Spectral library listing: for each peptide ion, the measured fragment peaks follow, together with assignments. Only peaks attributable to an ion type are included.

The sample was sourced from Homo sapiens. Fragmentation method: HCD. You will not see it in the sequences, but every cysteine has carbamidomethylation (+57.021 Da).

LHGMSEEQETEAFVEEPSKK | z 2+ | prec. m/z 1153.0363
185.092   3 internal PS / 216.134   7 internal SK / 223.155   17 a2+ / 251.149   81 b2+ / 308.172   39 b3+ /
313.185   30 internal PSK / 411.215   8 a4+ / 439.211   22 b4+ / 441.283   8 y4-H2O+ / 459.291   100 y4+ /
508.232   6 b5-H2O+ / 570.329   15 y5-H2O+ / 588.335   32 y5+ / 655.285   17 b6+ / 717.376   29 y6+ /
784.328   21 b7+ / 816.441   27 y7+ / 912.384   10 b8+ / 963.508   10 y8+ / 1019.459   15 y18-NH3++ /
1027.961   54 y18++ / 1034.550   26 y9+ / 1041.425   16 b9+ / 1096.497   26 y19++ / 1096.998   40 y19++ isotope /
1144.029   23 precursor-H2O++ / 1144.534   37 precursor-NH3++ / 1163.578   8 y10+ / 1264.644   20 y11+ / 1271.520   19 b11+ /
1342.556   28 b12+ / 1393.693   8 y12+ / 1394.692   10 y12+ isotope / 1489.608   20 b13+ / 1504.705   7 y13-NH3+ /
1588.670   8 b14+ / 1589.683   9 b14+ isotope / 1650.778   15 y14+ / 1717.713   7 b15+ / 1779.815   8 y15+ /
1846.780   36 b16+ / 1866.837   18 y16+ / 2054.934   41 y18+
Conf.: 99%

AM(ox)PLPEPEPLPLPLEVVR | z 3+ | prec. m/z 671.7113
102.055   7 imm. E / 175.119   29 y1+ / 219.080   32 b2+ / 308.196   6 y5++ / 316.131   6 b3+ /
324.156   16 internal PEP / 340.186   14 internal LPE / 356.721   22 y6++ / 358.177   5 internal M(ox)PL / 373.256   10 y3+ /
401.221   11 a4+ / 429.215   25 b4+ / 437.239   30 internal PLPE / 439.256   11 internal PLEV / 453.197   22 internal PEPE /
502.303   10 y4+ / 615.383   10 y5+ / 655.309   14 b6+ / 663.334   17 internal PLPEPE / 695.405   6 y6-NH3+ /
712.433   73 y6+ / 825.517   10 y7+ / 922.571   100 y8+ / 1132.708   26 y10+
Conf.: 99%

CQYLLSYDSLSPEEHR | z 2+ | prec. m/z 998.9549
175.119   13 y1+ / 289.094   53 b2+ / 312.177   15 y2+ / 452.155   74 b3+ / 548.218   13 b4-NH3+ /
565.243   58 b4+ / 667.316   16 y5+ / 754.350   25 y6+ / 954.457   55 y8+ / 1069.484   20 y9+ /
1232.557   40 y10+ / 1319.582   100 y11+ / 1432.674   47 y12+
Conf.: 99%

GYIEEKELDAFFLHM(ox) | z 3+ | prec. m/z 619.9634
110.072   21 imm. H / 120.081   50 imm. F / 136.076   58 imm. Y / 166.053   4 y1+ / 193.098   100 a2+ /
215.139   12 internal IE-CO / 221.093   17 b2+ / 239.115   21 y2-CH4SO+ / 240.134   15 internal EK-H2O / 243.134   12 internal IE /
251.150   15 internal LH / 258.147   3 internal EK / 285.102   5 y2-H2O+ / 303.113   48 y2+ / 398.220   12 internal FLH /
416.196   14 y3+ / 500.269   5 internal IEEK / 563.262   31 y4+ / 710.334   14 y5+ / 781.371   14 y6+ /
896.390   7 y7+
Conf.: 99%